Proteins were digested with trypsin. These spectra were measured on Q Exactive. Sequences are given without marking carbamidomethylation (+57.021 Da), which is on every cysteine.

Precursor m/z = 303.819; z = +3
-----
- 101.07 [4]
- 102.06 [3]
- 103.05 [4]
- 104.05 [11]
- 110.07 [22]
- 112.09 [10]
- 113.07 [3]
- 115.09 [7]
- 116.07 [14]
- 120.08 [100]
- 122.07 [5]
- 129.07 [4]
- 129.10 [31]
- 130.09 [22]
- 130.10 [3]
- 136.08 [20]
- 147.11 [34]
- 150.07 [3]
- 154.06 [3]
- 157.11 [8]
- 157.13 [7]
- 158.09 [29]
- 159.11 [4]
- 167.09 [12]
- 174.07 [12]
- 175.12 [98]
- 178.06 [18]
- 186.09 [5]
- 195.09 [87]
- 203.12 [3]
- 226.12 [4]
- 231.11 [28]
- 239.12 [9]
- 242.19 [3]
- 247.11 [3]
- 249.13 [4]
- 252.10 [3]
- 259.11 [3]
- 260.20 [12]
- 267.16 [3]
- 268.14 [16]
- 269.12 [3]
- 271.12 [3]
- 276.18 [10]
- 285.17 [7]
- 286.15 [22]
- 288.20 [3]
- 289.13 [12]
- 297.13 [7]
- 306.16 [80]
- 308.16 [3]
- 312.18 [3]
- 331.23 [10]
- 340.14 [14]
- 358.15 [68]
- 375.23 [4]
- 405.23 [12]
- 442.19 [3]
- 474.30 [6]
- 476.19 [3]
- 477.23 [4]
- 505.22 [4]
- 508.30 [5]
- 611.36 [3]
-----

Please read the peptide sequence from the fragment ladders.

The precursor m/z of 303.819 at charge 3+ translates to a neutral mass of 908.435 Da.

y fragments, read from the C-terminus, starting with one water and one proton (19.018):
y1 175.12: +156.10 = R
y2 306.16: +131.04 = M
y3 405.23: +99.07 = V
The gap from the last y ion to the whole peptide (MH+) is 504.21, which corresponds to a stretch of undetermined residues

Here is the b series, read from the N-terminus and starting from a proton (1.007):
b2 195.09: +194.08 = a gap that may be G + H (this step gives no order)
b3 358.15: +163.06 = Y
b4 505.22: +147.07 = F
Taking water and the last b ion from MH+ leaves 386.21 = a stretch of undetermined residues

That gives <194.08>YFVMR; these steps do not settle the rest.

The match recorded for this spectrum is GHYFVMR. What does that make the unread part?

194.08 = GH (calculated 194.080)
Whole peptide: calculated 908.433 Da, measured 908.435.

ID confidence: almost certain
Annotation: imm(M) at 104.05, imm(H) at 110.07, imm(R-NH3) at 112.09, imm(F) at 120.08, imm(Y) at 136.08, y1-H2O at 157.11, y1-NH3 at 158.09, a2 at 167.09, y1 at 175.12, b2 at 195.09, y3++ at 203.12, y4-NH3++ at 268.14, y2-NH3 at 289.13, y2 at 306.16, b3-H2O at 340.14, b3 at 358.15, y3 at 405.23, a4 at 477.23, b4 at 505.22